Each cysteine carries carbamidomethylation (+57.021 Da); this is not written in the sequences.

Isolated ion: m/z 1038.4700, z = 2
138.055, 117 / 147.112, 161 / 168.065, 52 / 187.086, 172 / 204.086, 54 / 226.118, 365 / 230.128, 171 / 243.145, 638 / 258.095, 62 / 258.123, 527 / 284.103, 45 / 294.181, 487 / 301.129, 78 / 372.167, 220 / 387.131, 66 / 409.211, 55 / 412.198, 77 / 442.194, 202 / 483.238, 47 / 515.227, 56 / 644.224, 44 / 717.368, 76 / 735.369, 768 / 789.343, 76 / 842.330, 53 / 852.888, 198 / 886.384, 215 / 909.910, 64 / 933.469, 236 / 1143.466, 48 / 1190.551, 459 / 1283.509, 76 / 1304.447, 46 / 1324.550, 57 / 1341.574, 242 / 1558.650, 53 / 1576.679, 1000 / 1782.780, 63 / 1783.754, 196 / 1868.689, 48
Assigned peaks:
y1+ 147.112
y2+ 294.181
y3+ 409.211
y7+ 735.369
y9+ 933.469
y11+ 1190.551
y14+ 1576.679
y15++ 852.888
y16++ 909.910
b2+ 258.123
b3+ 372.167
b7+ 886.384
b9+ 1143.466
b11+ 1341.574
b16+ 1782.780
y14-H2O+ 1558.650
b4-NH3+ 483.238
b11-NH3+ 1324.550
a2+ 230.128
int(NK) 243.145
int(WN) 301.129
int(PCE) 387.131
int(PGTAD) 442.194
int(KPCE) 515.227
Likeliest peptide: AWNKPCEPCPTPGTADFK
P(correct): 0.99
Modified residues: only the fixed ones | Calculated mass: 2074.9241 Da | Cleavages seen: 9 of 17 | Protein: Fibrillin-2 (FBN2, P35556) | Location: 1771-1788 | Measured neutral mass: 2074.925 Da

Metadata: The material is from Homo sapiens. Protease: trypsin. For these measurements the instrument was Q Exactive and fragmentation was done by HCD.